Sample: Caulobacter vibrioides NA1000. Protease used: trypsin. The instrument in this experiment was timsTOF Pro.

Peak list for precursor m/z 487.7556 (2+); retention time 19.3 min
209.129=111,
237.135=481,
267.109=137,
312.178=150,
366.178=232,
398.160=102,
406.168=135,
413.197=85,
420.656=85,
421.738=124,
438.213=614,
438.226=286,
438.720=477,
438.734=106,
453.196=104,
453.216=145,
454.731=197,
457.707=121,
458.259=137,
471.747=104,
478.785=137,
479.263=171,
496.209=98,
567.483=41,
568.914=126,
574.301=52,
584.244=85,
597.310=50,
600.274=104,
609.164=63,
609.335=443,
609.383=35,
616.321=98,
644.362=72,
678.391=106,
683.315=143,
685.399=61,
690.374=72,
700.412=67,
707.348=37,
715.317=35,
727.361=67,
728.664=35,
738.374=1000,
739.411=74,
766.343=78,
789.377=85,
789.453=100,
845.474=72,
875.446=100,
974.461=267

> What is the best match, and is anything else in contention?
VHESFTVR
P(correct): 98%

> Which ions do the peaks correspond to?
237.135,b2+
366.178,b3+
438.226,y7++
453.216,b4+
600.274,b5+
609.335,y5+
683.315,b6-H2O+
738.374,y6+
875.446,y7+

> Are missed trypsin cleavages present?
None were missed.

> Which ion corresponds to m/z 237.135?
The annotation at m/z 237.135 is b2+, which stands for the first 2 residues (VH), charge 1+.

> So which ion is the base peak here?
The identity of the m/z 738.374 peak is y6+: the last 6 residues (ESFTVR), charge 1+.

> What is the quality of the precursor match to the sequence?
The calculated m/z is 487.7563, so the error is -1.5 ppm.